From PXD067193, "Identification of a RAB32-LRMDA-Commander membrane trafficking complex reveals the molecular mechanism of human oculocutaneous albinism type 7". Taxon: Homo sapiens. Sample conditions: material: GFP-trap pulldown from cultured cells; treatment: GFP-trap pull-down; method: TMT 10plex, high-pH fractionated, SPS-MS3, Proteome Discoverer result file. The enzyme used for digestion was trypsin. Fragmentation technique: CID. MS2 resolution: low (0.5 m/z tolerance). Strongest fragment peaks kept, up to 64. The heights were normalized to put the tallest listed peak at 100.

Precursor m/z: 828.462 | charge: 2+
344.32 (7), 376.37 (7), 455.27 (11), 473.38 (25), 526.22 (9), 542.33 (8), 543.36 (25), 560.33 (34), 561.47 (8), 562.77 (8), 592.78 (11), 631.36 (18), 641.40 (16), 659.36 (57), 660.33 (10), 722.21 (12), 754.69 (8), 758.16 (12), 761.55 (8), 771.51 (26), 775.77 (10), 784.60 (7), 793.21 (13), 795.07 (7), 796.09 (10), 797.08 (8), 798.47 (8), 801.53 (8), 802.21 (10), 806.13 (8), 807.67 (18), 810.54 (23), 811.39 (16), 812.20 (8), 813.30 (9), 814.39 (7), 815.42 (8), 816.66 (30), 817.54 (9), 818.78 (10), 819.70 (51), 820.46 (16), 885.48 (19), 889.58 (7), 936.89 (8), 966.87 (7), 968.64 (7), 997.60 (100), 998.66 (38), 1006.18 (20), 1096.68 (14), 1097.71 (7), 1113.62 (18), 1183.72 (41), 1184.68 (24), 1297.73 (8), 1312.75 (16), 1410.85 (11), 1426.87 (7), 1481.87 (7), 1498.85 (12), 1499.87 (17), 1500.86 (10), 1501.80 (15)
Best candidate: [+229.1629]-NESVPEVEALLAR
How sure: confident
Modified residues: a TMT 6/10/11-plex tag on the N-terminus | Calculated monoisotopic mass: 1654.9093 Da | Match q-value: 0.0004 | From protein: Protein diaphanous homolog 3 (DIAPH3, Q9NSV4) | Location: 1177-1189 | Order not fixed by the main ion series: P5-E6, V7-E8
Marked peaks: b1 344.32; b2-H2O 455.27; b2 473.38; b3-H2O 542.33; y5 543.36; b3 560.33; b3 13C 561.47; a4 631.36; b4-H2O 641.40; b4 659.36; b4 13C 660.33; y7 771.51; precursor-H2O 2+ 819.70; b6 885.48; y9 997.60; y9 13C 998.66; y10 1096.68; y10 13C 1097.71; b8 1113.62; y11 1183.72; b9 1184.68; b10 1297.73; y12 1312.75; b11 1410.85; b12 1481.87